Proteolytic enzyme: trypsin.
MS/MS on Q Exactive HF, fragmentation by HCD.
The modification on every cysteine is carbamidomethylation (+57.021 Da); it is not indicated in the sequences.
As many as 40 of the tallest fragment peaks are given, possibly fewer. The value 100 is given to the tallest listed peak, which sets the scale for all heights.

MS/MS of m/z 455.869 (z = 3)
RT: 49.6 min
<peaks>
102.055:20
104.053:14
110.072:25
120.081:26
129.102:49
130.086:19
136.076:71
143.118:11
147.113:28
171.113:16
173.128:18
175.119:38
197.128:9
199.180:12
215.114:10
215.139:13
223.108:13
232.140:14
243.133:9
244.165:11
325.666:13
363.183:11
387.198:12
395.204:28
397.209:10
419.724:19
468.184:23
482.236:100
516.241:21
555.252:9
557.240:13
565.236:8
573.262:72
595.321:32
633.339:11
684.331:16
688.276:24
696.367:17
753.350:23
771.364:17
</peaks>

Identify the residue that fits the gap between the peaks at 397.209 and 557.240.
Gap: 160.031 | Match: cysteine (C) with carbamidomethylation | Residue mass: 160.031

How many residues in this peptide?
11 residues long.

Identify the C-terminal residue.
Lysine (K).

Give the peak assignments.
104.053 -> imm M, 110.072 -> imm H, 129.102 -> y1-H2O, 130.086 -> y1-NH3, 136.076 -> imm Y, 147.113 -> y1, 397.209 -> y3, 468.184 -> b4, 557.240 -> y4, 565.236 -> b5, 573.262 -> y9-H2O++, 688.276 -> y5

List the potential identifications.
DSHQPIMCSYK
Reliability: 99%
Likely also present: RTEEGPTLSYGR, charge 3, m/z 455.90; its peaks: 175.119 -> y1, 232.140 -> y2, 387.198 -> b3, 395.204 -> y3, 482.236 -> y4, 516.241 -> b4, 595.321 -> y5, 696.367 -> y6, 771.364 -> b7